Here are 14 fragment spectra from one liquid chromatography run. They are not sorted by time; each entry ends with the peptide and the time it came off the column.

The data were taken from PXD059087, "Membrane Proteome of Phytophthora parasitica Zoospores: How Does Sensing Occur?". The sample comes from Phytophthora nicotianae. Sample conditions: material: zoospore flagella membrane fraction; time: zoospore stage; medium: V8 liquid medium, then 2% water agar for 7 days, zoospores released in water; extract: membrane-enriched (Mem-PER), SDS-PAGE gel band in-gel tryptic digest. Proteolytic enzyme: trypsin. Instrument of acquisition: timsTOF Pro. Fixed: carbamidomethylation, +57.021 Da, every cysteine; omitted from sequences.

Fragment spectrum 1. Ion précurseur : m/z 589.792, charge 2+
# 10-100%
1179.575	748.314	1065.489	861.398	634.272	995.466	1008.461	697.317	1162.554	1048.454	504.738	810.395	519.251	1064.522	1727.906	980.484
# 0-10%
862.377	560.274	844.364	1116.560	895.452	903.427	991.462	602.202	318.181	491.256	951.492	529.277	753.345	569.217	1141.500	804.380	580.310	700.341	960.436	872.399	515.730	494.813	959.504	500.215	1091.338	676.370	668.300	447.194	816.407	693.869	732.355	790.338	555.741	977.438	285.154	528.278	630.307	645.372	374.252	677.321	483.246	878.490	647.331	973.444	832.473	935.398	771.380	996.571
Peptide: IGFLNDGADEK - very high
Fragment ions: 519.251 y5 | 634.272 y6 | 748.314 y7 | 861.398 y8 | 1008.461 y9 | 504.738 y9 2+ | 1065.489 y10 | 318.181 b3 | 903.427 b9 | 844.364 y8-NH3 | 1048.454 y10-NH3 | 528.278 b5-NH3 | 700.341 b7-NH3 | 771.380 b8-NH3
RT (min): 22.3

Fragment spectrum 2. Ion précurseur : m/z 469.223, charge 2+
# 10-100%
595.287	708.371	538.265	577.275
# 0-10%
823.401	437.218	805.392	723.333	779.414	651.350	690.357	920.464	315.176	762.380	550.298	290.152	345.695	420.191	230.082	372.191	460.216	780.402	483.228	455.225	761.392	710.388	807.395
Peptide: GGDLGTFDR - very high
Fragment ions: 437.218 y3 | 538.265 y4 | 595.287 y5 | 708.371 y6 | 823.401 y7 | 420.191 y3-NH3 | 577.275 y5-H2O | 690.357 y6-H2O | 805.392 y7-H2O | 483.228 b6-H2O | 460.216 prec-H2O 2+
RT (min): 14.3

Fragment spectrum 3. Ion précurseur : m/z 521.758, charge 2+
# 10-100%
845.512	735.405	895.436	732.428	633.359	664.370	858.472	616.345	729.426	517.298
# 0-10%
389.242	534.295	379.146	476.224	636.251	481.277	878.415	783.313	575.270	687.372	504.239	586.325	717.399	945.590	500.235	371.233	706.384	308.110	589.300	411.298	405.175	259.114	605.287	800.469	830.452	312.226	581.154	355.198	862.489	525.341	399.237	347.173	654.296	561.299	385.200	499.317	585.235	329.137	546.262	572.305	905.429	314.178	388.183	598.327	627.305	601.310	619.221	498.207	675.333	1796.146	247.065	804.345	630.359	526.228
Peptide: FCAFQEIK - very high
Fragment ions: 389.242 y3 | 517.298 y4 | 664.370 y5 | 735.405 y6 | 895.436 y7 | 308.110 b2 | 379.146 b3 | 783.313 b6 | 371.233 y3-H2O | 717.399 y6-H2O | 878.415 y7-NH3 | 636.251 b5-H2O | 347.173 internal AFQ | 405.175 internal FQE
Likely interfering peptide: VVLVVNVSSK (2+), giving 411.298 b4 | 633.359 y6 | 732.428 y7 | 845.512 y8
RT (min): 23.0

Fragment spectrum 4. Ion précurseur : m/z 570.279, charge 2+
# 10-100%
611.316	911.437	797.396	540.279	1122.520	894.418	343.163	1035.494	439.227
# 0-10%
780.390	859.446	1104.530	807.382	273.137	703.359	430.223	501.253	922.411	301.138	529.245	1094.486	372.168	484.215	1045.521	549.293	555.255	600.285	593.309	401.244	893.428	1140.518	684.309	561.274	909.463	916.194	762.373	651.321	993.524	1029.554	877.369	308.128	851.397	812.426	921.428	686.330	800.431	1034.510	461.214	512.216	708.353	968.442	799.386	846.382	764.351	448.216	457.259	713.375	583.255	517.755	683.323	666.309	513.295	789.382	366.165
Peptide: DINWATYTR - very high
Fragment ions: 439.227 y3 | 540.279 y4 | 611.316 y5 | 797.396 y6 | 911.437 y7 | 343.163 b3 | 529.245 b4 | 600.285 b5 | 593.309 y5-H2O | 893.428 y7-H2O | 894.418 y7-NH3 | 512.216 b4-NH3 | 583.255 b5-NH3 | 683.323 b6-H2O | 684.309 b6-NH3 | 846.382 b7-H2O | 561.274 prec-H2O 2+ | 366.165 internal TYT | 372.168 internal NWA
RT (min): 27.0

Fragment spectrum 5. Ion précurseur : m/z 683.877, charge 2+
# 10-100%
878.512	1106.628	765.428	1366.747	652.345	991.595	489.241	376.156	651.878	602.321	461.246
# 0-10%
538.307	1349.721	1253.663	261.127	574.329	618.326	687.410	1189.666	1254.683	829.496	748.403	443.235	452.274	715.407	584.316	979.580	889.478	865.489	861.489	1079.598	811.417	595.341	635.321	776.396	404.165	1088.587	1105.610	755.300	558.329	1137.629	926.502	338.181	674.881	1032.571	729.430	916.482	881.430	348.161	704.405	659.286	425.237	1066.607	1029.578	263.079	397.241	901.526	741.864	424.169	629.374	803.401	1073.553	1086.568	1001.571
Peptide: LM(ox)DILINSLYR - very high
Fragment ions: 338.181 y2 | 538.307 y4 | 652.345 y5 | 765.428 y6 | 878.512 y7 | 991.595 y8 | 1106.628 y9 | 1253.663 y10 | 261.127 b2 | 376.156 b3 | 489.241 b4 | 602.321 b5 | 715.407 b6 | 916.482 b8 | 1029.578 b9 | 635.321 y5-NH3 | 748.403 y6-NH3 | 861.489 y7-NH3 | 1189.666 y10-CH4SO | 618.326 y10-H2O 2+ | 584.316 b5-H2O | 348.161 a3 | 461.246 a4 | 574.329 a5 | 687.410 a6 | 1001.571 a9 | 651.878 prec-CH4SO 2+ | 674.881 prec-H2O 2+ | 1366.747 prec
RT (min): 33.5

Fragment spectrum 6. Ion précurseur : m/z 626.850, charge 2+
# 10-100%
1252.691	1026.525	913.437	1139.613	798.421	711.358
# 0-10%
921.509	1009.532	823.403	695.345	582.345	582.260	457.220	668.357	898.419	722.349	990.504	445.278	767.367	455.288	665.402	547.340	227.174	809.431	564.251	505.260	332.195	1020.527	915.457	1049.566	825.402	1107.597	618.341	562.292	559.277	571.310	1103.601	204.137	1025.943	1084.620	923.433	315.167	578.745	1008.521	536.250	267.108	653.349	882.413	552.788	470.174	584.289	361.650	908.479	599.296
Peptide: ILLDSEHLQGK - very high
Fragment ions: 204.137 y2 | 332.195 y3 | 445.278 y4 | 582.345 y5 | 798.421 y7 | 913.437 y8 | 457.220 y8 2+ | 1026.525 y9 | 1139.613 y10 | 227.174 b2 | 455.288 b4 | 921.509 b8 | 1049.566 b9 | 315.167 y3-NH3 | 1008.521 y9-H2O | 505.260 y9-NH3 2+ | 653.349 b6-H2O | 618.341 prec-NH3 2+ | 1252.691 prec | 267.108 internal EH
RT (min): 17.1

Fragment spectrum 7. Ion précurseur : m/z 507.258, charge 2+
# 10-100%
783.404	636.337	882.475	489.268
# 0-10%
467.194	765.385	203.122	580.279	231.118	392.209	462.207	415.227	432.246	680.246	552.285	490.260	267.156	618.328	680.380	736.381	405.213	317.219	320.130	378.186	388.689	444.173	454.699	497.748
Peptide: MVFFGDLGK - very high
Fragment ions: 317.219 y3 | 432.246 y4 | 489.268 y5 | 636.337 y6 | 783.404 y7 | 392.209 y7 2+ | 882.475 y8 | 231.118 b2 | 378.186 b3 | 618.328 y6-H2O | 203.122 a2 | 467.194 internal FFGD
RT (min): 32.5

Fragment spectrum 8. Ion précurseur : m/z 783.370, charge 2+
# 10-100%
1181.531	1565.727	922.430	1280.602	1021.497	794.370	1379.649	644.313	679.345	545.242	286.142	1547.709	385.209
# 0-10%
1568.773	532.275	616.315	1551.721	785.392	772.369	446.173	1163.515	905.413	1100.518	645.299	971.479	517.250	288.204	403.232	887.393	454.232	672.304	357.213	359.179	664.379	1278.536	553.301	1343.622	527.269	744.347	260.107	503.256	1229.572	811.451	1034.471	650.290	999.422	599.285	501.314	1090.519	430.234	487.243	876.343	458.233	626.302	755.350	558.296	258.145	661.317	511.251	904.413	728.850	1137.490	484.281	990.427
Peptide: GEVVCVQDFEDIR - very high
Fragment ions: 288.204 y2 | 403.232 y3 | 532.275 y4 | 679.345 y5 | 794.370 y6 | 922.430 y7 | 1021.497 y8 | 511.251 y8 2+ | 1181.531 y9 | 1280.602 y10 | 286.142 b3 | 385.209 b4 | 545.242 b5 | 644.313 b6 | 772.369 b7 | 887.393 b8 | 1034.471 b9 | 1163.515 b10 | 1278.536 b11 | 904.413 y7-H2O | 905.413 y7-NH3 | 626.302 b6-H2O | 755.350 b7-NH3 | 258.145 a3 | 357.213 a4 | 517.250 a5 | 616.315 a6 | 1565.727 prec | 260.107 internal VC | 359.179 internal VVC
RT (min): 30.8

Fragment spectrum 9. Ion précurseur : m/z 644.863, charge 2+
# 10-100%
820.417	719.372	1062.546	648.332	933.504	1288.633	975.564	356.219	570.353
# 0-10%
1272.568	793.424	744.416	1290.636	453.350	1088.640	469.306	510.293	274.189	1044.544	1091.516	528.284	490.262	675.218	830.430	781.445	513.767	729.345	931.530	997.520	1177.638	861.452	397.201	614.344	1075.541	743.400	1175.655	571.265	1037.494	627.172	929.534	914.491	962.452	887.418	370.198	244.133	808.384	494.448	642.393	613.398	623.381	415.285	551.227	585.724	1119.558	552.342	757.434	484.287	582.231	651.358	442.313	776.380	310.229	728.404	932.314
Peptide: LLELTAGTTDVR - very high
Fragment ions: 274.189 y2 | 490.262 y4 | 648.332 y6 | 719.372 y7 | 820.417 y8 | 933.504 y9 | 1062.546 y10 | 356.219 b3 | 469.306 b4 | 570.353 b5 | 1044.544 y10-H2O | 552.342 b5-H2O | 623.381 b6-H2O | 781.445 b8-H2O | 997.520 b10-H2O
RT (min): 26.6

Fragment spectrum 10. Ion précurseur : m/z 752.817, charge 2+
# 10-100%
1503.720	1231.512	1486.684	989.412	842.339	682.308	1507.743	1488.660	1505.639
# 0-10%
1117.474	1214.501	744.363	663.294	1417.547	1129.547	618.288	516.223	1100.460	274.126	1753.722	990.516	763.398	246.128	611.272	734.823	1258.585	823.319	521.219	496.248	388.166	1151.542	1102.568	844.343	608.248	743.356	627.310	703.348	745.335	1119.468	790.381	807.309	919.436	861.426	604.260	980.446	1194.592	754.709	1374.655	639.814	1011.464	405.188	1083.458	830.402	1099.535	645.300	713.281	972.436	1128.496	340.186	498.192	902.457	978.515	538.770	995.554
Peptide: SWNQFCADDSFK - very high
Fragment ions: 496.248 y4 | 611.272 y5 | 682.308 y6 | 842.339 y7 | 989.412 y8 | 1117.474 y9 | 1231.512 y10 | 274.126 b2 | 388.166 b3 | 516.223 b4 | 663.294 b5 | 823.319 b6 | 1100.460 y9-NH3 | 1214.501 y10-NH3 | 246.128 a2
RT (min): 27.0

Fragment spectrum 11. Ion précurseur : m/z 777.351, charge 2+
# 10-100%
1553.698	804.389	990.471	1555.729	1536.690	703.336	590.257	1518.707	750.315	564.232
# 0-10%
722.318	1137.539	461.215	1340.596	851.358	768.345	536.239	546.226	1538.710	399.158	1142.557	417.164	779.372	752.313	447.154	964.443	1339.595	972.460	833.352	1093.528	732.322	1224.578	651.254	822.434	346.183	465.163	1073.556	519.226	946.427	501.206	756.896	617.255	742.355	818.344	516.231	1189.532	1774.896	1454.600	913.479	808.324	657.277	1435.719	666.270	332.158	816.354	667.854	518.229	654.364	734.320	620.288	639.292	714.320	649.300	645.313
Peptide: VDDSFWTLEDGNR - very high
Fragment ions: 346.183 y3 | 461.215 y4 | 590.257 y5 | 703.336 y6 | 804.389 y7 | 990.471 y8 | 1137.539 y9 | 1224.578 y10 | 1339.595 y11 | 417.164 b4 | 564.232 b5 | 750.315 b6 | 851.358 b7 | 964.443 b8 | 972.460 y8-H2O | 399.158 b4-H2O | 546.226 b5-H2O | 833.352 b7-H2O | 946.427 b8-H2O | 536.239 a5 | 722.318 a6 | 768.345 prec-H2O 2+ | 1553.698 prec | 465.163 internal DDSF
RT (min): 31.6

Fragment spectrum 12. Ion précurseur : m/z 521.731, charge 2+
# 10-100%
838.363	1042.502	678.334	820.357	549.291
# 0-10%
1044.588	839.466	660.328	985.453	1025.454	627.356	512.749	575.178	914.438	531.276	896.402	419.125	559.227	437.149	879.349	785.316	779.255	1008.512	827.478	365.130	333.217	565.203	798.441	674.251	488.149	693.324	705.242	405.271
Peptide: GFCEESSVK - very high
Fragment ions: 333.217 y3 | 549.291 y5 | 678.334 y6 | 838.363 y7 | 365.130 b3 | 531.276 y5-H2O | 660.328 y6-H2O | 820.357 y7-H2O | 419.125 internal CEE | 437.149 internal FCE
RT (min): 5.2

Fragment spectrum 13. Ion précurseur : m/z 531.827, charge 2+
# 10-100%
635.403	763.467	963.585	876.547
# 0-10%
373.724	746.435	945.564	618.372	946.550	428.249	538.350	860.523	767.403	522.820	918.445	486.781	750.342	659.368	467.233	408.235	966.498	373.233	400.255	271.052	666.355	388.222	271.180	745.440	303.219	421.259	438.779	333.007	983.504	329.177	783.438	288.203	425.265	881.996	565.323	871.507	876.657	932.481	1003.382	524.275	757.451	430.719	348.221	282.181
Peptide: VSLQPLHLR - very high
Fragment ions: 288.203 y2 | 425.265 y3 | 538.350 y4 | 635.403 y5 | 763.467 y6 | 876.547 y7 | 438.779 y7 2+ | 963.585 y8 | 428.249 b4 | 388.222 b7 2+ | 271.180 y2-NH3 | 408.235 y3-NH3 | 618.372 y5-NH3 | 746.435 y6-NH3 | 373.724 y6-NH3 2+ | 945.564 y8-H2O | 946.550 y8-NH3 | 282.181 b3-H2O | 757.451 b7-H2O | 871.507 b8-NH3 | 400.255 a4 | 522.820 prec-H2O 2+
RT (min): 20.9

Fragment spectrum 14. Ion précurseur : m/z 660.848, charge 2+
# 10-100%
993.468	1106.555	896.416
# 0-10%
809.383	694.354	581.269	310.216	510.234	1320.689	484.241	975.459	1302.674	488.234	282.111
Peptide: LTIPSDLAYGDR - very high
Fragment ions: 510.234 y4 | 581.269 y5 | 694.354 y6 | 809.383 y7 | 896.416 y8 | 993.468 y9 | 1106.555 y10 | 975.459 y9-H2O | 488.234 y9-H2O 2+ | 310.216 b3-H2O | 1320.689 prec | 484.241 internal PSDLA
RT (min): 29.0